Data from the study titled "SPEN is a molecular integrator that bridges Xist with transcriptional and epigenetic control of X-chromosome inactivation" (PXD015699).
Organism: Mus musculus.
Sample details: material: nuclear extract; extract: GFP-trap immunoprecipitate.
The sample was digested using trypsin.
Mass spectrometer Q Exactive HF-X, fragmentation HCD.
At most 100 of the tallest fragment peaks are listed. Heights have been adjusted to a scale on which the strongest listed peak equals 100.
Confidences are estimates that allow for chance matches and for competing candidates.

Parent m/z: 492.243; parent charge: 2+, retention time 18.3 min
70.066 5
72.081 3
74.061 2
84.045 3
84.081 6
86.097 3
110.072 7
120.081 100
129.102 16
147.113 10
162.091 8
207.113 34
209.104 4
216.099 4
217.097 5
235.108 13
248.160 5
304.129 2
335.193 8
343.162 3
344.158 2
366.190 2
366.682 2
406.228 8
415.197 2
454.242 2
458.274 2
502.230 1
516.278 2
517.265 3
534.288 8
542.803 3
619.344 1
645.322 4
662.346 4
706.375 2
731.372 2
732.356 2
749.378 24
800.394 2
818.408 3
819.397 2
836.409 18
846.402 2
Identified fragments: y1 +K = 147.11; y2 +T = 248.16; y3 +S = 335.19; y4 +A = 406.23; y5 +Q = 534.29; y6 +Q = 662.35; y7 +S = 749.38; y8 +S = 836.41; b2 +FS = 235.11; y1-H2O = 129.10; y5-H2O = 516.28; y5-NH3 = 517.27; y6-NH3 = 645.32; y7-H2O = 731.37; y7-NH3 = 732.36; y7-H2O(2+) = 366.19; y7-NH3(2+) = 366.68; b2-H2O = 217.10; b3-H2O = 304.13; a2 = 207.11; internal SQ = 216.10; internal SQQ = 344.16; internal SQQA = 415.20; imm. T = 74.06; imm. Q-NH3 = 84.05; imm. K-NH3 = 84.08; imm. F = 120.08
Peptide matches:
1. FSSQQASTK 99%
Modifications: none | Elemental formula: C41H66N12O16 | Intensity explained: 84% | Backbone bonds with an ion: 8 of 8 | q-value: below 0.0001 | Protein: PC4 and SFRS1-interacting protein (Psip1, Q99JF8)